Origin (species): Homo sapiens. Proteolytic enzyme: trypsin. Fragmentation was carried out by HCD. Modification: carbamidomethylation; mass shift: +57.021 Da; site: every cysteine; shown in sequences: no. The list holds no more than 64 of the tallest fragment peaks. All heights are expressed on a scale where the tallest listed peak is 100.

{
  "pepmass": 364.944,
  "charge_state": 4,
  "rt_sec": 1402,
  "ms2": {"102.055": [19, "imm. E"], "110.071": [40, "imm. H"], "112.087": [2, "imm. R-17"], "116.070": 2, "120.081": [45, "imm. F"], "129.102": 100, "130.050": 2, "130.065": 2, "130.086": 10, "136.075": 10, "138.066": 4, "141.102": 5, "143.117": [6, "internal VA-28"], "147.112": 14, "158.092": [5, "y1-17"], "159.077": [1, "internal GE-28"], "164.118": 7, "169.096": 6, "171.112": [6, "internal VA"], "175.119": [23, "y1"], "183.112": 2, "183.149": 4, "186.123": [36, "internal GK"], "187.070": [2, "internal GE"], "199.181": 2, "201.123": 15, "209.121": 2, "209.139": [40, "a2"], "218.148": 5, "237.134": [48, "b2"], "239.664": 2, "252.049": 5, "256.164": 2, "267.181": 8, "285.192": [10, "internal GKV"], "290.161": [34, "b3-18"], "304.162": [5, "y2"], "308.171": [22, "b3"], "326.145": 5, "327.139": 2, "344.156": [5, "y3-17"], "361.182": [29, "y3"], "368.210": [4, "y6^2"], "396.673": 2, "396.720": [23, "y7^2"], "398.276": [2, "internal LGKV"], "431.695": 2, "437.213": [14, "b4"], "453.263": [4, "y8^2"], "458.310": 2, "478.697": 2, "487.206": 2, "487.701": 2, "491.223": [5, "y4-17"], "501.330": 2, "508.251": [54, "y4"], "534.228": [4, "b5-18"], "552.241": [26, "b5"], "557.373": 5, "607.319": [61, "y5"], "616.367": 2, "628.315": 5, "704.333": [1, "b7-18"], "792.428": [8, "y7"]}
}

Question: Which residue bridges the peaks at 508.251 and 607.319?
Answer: The observed gap, 99.068, agrees with the residue mass of valine (V), 99.068.

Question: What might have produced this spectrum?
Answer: HVAEDLGKVFGER, probability 0.99

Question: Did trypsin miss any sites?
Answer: 1 altogether: after K8.

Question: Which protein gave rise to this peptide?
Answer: Trifunctional enzyme subunit alpha, mitochondrial (HADHA, P40939), residues 598 to 610.

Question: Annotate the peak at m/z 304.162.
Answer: mz=304.162; ion=y2; description=the last 2 residues (ER), charge 1+